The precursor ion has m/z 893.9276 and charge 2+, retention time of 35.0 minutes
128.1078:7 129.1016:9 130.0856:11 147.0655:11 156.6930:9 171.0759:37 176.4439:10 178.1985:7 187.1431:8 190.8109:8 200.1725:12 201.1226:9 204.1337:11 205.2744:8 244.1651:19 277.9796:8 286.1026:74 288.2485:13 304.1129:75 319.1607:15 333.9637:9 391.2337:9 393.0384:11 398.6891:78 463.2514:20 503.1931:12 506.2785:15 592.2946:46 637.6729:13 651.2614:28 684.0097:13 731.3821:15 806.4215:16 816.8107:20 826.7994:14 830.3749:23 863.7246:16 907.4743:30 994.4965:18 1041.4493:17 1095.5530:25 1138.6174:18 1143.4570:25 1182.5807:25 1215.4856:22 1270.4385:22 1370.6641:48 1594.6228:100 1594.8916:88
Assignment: STDLSTSTSTTIESTQK
Assignment confidence: high, 99%
Mods: none | Chemical formula: C71H123N19O34 | Monoisotopic mass: 1785.8480 Da | Intensity explained: 38% | Measured neutral mass: 1785.841 Da | Order not shown by the fragments: S1-D3, S5-T6, T11-I12, S14-K17
Fragment matches: y(1)-18 129.1016; y(1)-17 130.0856; b(2)-18 171.0759; b(3)-18 286.1026; b(3) 304.1129; y(4) 463.2514; y(5) 592.2946; y(7) 806.4215; y(8) 907.4743; y(9) 994.4965; y(10) 1095.5530; y(11) 1182.5807; y(13) 1370.6641

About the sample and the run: The sample was prepared from Schistosoma mansoni. Reanalysis of shotgun proteomics data from dissected esophageal fragments of adult Schistosoma mansoni worms, aimed at characterising esophageal gland proteins (such as MEG proteins) as potential vaccine antigens. The original design compared esophageal fragments with the posterior male body as a reference proteome. The sample: material: esophageal fragment of adult worm; time: adult, 45 days after mouse infection. The digesting enzyme was trypsin. Measured on Q Exactive HF.